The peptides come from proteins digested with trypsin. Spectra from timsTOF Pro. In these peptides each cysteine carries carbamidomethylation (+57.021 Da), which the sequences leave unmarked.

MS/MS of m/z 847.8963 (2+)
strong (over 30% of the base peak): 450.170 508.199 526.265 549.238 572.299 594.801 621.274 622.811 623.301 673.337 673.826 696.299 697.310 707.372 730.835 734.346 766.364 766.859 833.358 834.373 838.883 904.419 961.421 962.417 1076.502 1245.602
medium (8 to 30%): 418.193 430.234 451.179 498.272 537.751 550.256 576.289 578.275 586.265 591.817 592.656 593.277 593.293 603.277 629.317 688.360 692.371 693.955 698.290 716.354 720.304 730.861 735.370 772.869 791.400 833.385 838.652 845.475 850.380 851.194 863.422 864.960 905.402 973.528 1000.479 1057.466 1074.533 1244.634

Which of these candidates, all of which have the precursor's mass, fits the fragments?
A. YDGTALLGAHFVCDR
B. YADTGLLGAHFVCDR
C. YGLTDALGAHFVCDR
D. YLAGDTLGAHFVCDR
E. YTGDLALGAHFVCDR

Answer: B (YADTGLLGAHFVCDR).

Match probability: 0.99
Fragment annotation:
y3 450.170
b4 451.179
b5 508.199
y9^2+ 537.751
y4 549.238
a6 593.293
b6-H2O 603.277
b6 621.274
y11^2+ 622.811
b12^2+ 623.301
y12^2+ 673.337
y5 696.299
b7-H2O 716.354
y13^2+ 730.861
y14^2+ 766.364
y14^2+ isotope 766.859
b8 791.400
y6 833.385
precursor-H2O^2+ 838.883
y7 904.419
y8 961.421
y9-NH3 1057.466
y9 1074.533
y11 1244.634
b12 1245.602